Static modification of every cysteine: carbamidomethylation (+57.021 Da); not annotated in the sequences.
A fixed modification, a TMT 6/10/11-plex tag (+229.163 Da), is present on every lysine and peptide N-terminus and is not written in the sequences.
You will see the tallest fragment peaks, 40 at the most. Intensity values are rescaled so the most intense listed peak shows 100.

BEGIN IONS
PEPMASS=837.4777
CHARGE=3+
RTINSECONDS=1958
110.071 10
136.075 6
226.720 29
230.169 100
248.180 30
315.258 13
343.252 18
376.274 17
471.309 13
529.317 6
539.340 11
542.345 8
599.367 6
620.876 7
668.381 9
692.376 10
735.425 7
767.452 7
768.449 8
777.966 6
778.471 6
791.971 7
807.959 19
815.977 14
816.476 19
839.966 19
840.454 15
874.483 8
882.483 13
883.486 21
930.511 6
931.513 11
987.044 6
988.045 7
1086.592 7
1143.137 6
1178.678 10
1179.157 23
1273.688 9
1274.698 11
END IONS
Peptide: IQAGPADKPMIYVEYK
Confidence: 0.99
PTMs: only the fixed ones
Theoretical neutral mass: 2509.4223 Da
Error: -4.4 ppm
Measured neutral mass: 2509.411 Da
Residues the ladder does not order: P5-A6, K8-I11, Y12-V13
Identified fragments: Y immonium = 136.075, intact tag = 230.169, a1+ = 315.258, b1+ = 343.252, y1+ = 376.274, b2+ = 471.309, y2+ = 539.340, b3+ = 542.345, b4+ = 599.367, y3+ = 668.381, b6+ = 767.452, b7+ = 882.483, y5+ = 930.511

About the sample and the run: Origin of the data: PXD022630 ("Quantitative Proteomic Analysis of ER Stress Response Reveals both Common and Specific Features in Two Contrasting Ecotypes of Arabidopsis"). Origin (species): Arabidopsis thaliana. The study compares the proteome response to endoplasmic reticulum stress, induced by tunicamycin, in seedlings of two Arabidopsis ecotypes (Col and Ler) differing in stress sensitivity, with a bzip28 bzip60 double mutant in the Col background as a further control. Untreated and treated seedlings were analysed in three biological replicates using TMT isobaric labelling, so each run holds a mix of conditions. The sample: material: whole seedlings. Enzyme used for proteolysis: trypsin. Tandem mass spectra were obtained on Q Exactive by means of HCD fragmentation.